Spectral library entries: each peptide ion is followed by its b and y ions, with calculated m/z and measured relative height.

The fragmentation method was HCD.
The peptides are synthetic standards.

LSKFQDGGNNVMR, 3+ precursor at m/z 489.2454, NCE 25
175.119 11 y1
201.123 7 b2
306.159 26 y2
317.160 3 y5(2+)
360.190 3 b6(2+)
405.228 20 y3
474.233 3 b9(2+)
519.271 22 y4
569.259 3 y10(2+)
604.345 4 b5
633.314 41 y5
676.822 100 y12(2+)
690.335 9 y6
719.372 2 b6
747.357 14 y7
833.415 3 b8
862.384 12 y8
947.458 2 b9
990.442 3 y9
1137.511 3 y10

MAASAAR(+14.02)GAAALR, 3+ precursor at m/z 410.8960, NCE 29
175.119 10 y1
203.085 12 b2
274.122 3 b3
400.248 2 y8(2+)
435.767 6 y9(2+)
479.283 26 y10(2+)
514.802 95 y11(2+)
550.320 100 y12(2+)
558.336 9 y6

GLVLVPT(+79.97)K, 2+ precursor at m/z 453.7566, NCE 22
147.113 3 y1
171.113 37 b2
270.181 61 b3
368.704 28 y6(2+)
383.265 16 b4
425.180 42 y3
482.334 8 b5
524.248 58 y4
637.332 100 y5
736.400 51 y6

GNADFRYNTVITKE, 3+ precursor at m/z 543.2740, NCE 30
148.060 7 y1
172.072 94 b2
243.109 20 b3
276.155 66 y2
295.181 4 y5(2+)
358.136 3 b4
377.203 73 y3
484.258 3 y8(2+)
490.287 100 y4
520.233 4 b9(2+)
562.309 16 y9(2+)
589.356 30 y5
635.843 84 y10(2+)
690.403 13 y6
693.357 73 y11(2+)
728.875 93 y12(2+)
804.446 5 y7
1039.459 8 b9

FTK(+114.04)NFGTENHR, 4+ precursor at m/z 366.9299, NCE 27
156.593 5 y2(2+)
175.119 29 y1
213.614 12 y3(2+)
249.123 18 b2
278.135 15 y4(2+)
287.472 7 y7(3+)
312.178 27 y2
328.659 47 y5(2+)
357.170 100 y6(2+)
426.221 59 y3
430.704 33 y7(2+)
439.881 4 y10(3+)
487.726 14 y8(2+)
491.261 9 b3
555.263 62 y4
605.304 6 b4
656.311 25 y5
713.333 55 y6
860.401 13 y7
974.444 10 y8

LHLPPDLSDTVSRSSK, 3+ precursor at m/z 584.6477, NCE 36
147.113 18 y1
234.145 4 y2
251.150 100 b2
364.234 53 b3
382.717 2 y7(2+)
540.288 3 y10(2+)
564.310 17 y5
597.802 2 y11(2+)
646.328 25 y12(2+)
663.378 15 y6
673.367 11 b6
694.854 97 y13(2+)
751.396 9 y14(2+)
764.426 20 y7
786.451 3 b7
879.453 15 y8
966.485 21 y9
1079.569 9 y10
1194.596 6 y11
1291.649 15 y12

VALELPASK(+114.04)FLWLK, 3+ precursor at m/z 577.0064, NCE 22
147.113 4 y1
171.113 31 b2
260.197 4 y2
284.197 4 b3
413.239 3 b4
446.276 4 y3
474.787 2 y6(2+)
518.303 3 y7(2+)
526.324 4 b5
559.360 2 y4
602.348 26 y9(2+)
658.890 18 y10(2+)
694.413 1 b7
706.429 4 y5
723.411 19 y11(2+)
779.953 100 y12(2+)
815.472 42 y13(2+)
1035.599 1 y7
1203.688 6 y9

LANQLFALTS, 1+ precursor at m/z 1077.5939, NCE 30
185.128 18 b2
299.171 28 b3
427.230 100 b4
540.314 62 b5
687.382 35 b6
758.420 38 b7
871.504 22 b8

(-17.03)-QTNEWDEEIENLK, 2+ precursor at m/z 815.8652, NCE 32
147.113 60 y1
213.087 15 b2
260.197 43 y2
327.130 44 b3
374.240 38 y3
456.173 86 b4
503.282 51 y4
616.366 27 y5
642.252 22 b5
745.409 25 y6
874.452 32 y7
989.479 100 y8
1175.558 51 y9